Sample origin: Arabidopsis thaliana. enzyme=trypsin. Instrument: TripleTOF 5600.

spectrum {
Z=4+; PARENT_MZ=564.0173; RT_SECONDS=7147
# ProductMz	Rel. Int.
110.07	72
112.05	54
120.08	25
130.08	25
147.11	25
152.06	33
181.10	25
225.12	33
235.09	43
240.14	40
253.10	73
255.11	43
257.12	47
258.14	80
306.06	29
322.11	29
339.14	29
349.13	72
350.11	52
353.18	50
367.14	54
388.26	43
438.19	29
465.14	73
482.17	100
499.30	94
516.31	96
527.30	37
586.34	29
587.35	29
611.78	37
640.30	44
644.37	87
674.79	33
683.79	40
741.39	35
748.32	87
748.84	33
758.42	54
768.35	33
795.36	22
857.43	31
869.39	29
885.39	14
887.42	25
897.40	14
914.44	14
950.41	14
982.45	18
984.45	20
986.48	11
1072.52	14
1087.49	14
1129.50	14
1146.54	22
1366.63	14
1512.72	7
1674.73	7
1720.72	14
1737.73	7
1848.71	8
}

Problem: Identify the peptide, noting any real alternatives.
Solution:
1. DNHDVGDDRVVGSENGAQLQK (99%)

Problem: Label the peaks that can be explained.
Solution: 110.07 (imm H), 130.08 (y(1)-17), 147.11 (y(1)), 253.10 (internal HD), 258.14 (y(2)-17), 339.14 (a(3)), 349.13 (b(3)-18), 350.11 (b(3)-17), 367.14 (b(3)), 388.26 (y(3)), 465.14 (b(4)-17), 482.17 (b(4)), 516.31 (y(4)), 587.35 (y(5)), 611.78 (b(11)^2+), 644.37 (y(6)), 674.79 (b(13)-18^2+), 683.79 (b(13)^2+), 741.39 (y(7)-17), 748.32 (b(14)^2+), 758.42 (y(7)), 1720.72 (b(17)-17), 1737.73 (b(17))

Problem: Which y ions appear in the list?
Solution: y1, y3, y4, y5, y6 and y7.